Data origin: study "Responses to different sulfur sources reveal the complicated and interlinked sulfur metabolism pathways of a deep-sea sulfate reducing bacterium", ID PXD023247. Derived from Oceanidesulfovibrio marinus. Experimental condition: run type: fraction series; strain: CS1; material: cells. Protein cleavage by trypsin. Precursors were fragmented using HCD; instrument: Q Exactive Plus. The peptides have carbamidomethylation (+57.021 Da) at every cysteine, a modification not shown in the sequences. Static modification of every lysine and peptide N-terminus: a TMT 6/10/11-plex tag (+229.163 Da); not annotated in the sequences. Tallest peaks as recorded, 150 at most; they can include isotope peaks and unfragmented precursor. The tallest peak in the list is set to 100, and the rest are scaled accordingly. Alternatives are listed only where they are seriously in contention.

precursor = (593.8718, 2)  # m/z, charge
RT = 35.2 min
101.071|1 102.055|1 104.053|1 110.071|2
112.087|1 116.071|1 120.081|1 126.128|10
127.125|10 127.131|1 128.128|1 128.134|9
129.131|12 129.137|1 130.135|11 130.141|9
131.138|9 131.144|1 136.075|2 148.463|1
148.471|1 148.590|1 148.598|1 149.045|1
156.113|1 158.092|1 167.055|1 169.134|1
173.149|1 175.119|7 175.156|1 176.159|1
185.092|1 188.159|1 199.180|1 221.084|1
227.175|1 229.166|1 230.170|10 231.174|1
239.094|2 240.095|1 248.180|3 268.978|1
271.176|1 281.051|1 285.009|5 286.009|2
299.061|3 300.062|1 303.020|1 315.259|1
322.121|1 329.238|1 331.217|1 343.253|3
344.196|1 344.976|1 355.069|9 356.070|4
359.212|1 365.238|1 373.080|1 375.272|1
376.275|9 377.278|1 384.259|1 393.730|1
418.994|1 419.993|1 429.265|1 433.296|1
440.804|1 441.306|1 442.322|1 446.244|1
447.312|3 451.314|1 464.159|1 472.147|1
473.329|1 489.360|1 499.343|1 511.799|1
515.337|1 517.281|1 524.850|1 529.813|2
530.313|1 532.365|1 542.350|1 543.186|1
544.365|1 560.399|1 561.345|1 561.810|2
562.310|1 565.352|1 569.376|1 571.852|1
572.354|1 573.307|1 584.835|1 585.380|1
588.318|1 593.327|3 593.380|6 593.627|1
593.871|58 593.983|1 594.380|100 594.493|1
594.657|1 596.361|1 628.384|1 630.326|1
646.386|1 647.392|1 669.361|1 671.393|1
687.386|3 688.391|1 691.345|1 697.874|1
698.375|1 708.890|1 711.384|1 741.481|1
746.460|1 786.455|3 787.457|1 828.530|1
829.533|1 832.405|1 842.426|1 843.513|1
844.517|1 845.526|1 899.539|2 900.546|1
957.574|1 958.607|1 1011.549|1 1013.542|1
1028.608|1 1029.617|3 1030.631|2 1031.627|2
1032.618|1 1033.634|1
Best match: ESAAVVLLR
How sure: 0.99
PTMs: only the fixed ones | Elemental formula: C50[13C]4H96N13[15N]O15 | Calculated mass: 1185.7284 Da | Precursor error: +0.5 ppm | Matched intensity: 43% | Backbone bonds with an ion: 8 of 8 | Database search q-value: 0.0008 | Neutral mass: 1185.729 Da
Matched peaks:
parent 2+ 593.871
reporter 129.131
reporter 130.135
intact tag 230.170
reporter 126.128
reporter 127.125
reporter 130.141
reporter 131.138
reporter 128.134
y1 175.119
b6 786.455
b5 687.386
b7 899.539
b1 359.212
b4 588.318
y8 828.530
y2-NH3 271.176
y1-NH3 158.092
reporter 129.137
a1 331.217
reporter 128.128
b6 isotope 787.457
reporter 127.131
b5 isotope 688.391
y3-NH3 384.259
imm(E) 102.055
intact tag isotope 231.174
b2 446.244
b7 isotope 900.546
b3 517.281
y8 isotope 829.533
imm(R-NH3) 112.087
reporter 131.144